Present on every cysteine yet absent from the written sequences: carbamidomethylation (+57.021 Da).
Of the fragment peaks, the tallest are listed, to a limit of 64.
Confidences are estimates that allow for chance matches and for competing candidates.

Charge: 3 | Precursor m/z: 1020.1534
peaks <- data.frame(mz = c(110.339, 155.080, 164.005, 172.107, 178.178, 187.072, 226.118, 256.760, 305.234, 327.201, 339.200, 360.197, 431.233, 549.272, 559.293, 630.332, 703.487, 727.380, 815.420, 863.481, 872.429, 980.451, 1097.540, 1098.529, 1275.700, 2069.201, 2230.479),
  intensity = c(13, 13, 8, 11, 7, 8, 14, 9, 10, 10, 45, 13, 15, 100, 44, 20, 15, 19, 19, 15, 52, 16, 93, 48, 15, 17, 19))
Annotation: 360.197 is y4+; 431.233 is y5+ +A; 559.293 is y7+ +GA; 630.332 is y8+ +A; 872.429 is y12+; 1097.540 is y15+ +PGA; 549.272 is y15++; 339.200 is b3+ +PLQ; 155.080 is PG internal; 187.072 is EG internal; 226.118 is PGA internal
Candidate: PLQLPGAEGPAISDGEEGGGEPGAGGGAAGAAGAGR (low)
Neutral mass: 3057.438 Da

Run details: This sample is of Homo sapiens origin. Proteins were proteolysed with trypsin. Spectra were acquired by HCD fragmentation.